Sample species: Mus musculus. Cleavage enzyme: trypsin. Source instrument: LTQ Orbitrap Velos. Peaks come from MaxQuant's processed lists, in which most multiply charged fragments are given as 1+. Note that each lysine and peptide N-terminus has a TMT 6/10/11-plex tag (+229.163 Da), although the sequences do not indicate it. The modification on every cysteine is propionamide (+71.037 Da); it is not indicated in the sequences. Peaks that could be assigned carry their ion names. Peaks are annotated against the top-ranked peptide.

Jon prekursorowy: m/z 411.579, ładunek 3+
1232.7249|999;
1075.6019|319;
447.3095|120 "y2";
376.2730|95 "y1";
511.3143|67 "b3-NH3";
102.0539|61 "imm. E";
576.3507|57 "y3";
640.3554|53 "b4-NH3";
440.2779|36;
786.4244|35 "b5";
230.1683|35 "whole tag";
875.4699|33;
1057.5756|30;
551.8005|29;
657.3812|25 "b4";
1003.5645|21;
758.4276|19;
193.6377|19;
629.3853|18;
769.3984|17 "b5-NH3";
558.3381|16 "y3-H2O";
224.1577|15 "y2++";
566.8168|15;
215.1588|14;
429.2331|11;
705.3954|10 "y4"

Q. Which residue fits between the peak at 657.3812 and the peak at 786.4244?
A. Gap: 129.0432 | Match: glutamate (E) | Residue mass: 129.0426

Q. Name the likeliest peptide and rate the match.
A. LANEEAK (prob. 0.90) or NAELEAK (prob. 0.05)

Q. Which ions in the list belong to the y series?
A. y1, y2, y3 and y4.

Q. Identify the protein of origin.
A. Nebulin (Neb, A0A571BF58), residues 2998 to 3004.

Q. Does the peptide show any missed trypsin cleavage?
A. No, none.